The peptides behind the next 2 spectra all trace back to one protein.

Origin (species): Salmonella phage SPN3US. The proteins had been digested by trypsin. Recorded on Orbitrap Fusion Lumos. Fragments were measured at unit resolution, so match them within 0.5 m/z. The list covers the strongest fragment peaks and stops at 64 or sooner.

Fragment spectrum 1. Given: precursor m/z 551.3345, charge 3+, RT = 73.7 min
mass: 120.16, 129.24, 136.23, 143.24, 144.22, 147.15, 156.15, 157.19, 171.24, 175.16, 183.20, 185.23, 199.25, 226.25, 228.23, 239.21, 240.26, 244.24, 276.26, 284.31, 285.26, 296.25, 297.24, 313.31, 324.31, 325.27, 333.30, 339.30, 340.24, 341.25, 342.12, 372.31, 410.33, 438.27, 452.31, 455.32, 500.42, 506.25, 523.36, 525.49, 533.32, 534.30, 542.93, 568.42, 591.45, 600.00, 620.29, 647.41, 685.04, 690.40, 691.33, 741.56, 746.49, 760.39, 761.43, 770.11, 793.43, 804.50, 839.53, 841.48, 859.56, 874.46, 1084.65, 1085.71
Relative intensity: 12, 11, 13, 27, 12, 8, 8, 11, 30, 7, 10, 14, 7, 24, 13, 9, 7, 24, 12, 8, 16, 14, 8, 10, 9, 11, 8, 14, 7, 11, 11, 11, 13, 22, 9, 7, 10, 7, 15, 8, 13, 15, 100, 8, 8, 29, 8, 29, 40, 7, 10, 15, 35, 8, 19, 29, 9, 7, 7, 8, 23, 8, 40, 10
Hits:
#1 LGIGLNPQIVFQKPK: 0.99
Matched peaks: 542.93: y9++, 1084.65: y9, 685.04: y12++, 746.49: y6, 171.24: b2 or b4++, 600.00: y10++, 647.41: y5, 770.11: y14++, 244.24: y2, 859.56: y7, 438.27: y11+++, 741.56: y13++, 120.16: imm. F, 372.31: y3, 341.25: b4, 1085.71: y9 13C, 500.42: y4, 793.43: b8, 568.42: b6, 333.30: b7++, 284.31: b3, 147.15: y1

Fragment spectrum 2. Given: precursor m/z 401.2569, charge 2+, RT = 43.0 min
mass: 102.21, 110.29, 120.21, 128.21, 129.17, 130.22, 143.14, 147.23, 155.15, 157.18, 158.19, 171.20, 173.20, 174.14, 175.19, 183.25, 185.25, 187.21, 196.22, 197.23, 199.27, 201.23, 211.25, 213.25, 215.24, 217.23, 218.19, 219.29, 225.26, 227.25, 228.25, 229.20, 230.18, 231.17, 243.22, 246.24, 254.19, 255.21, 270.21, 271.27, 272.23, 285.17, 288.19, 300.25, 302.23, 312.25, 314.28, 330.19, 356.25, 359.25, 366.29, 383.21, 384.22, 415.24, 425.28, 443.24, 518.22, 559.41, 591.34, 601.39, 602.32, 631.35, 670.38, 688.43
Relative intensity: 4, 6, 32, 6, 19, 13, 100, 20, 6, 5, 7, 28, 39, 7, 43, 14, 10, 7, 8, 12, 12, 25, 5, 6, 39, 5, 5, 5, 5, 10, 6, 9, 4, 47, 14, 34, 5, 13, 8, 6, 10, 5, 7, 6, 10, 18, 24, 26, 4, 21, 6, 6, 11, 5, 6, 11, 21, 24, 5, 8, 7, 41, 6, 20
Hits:
#1 LESIIVK: 0.99
Matched peaks: 215.24: a2, 246.24: y2, 330.19: b3, 559.41: y5, 359.25: y3, 147.23: y1, 688.43: y6, 129.17: y1-H2O, 312.25: b3-H2O, 243.22: b2, 443.24: b4, 302.23: a3, 229.20: y2-NH3, 670.38: y6-H2O, 425.28: b4-H2O, 225.26: b2-H2O, 415.24: a4

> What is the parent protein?
Uncharacterized protein (SPN3US_0041, G5DED4).

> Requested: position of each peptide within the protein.
LESIIVK (58-64), LGIGLNPQIVFQKPK (73-87).

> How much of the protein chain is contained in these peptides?
8% of the protein: 22 of 285 residues.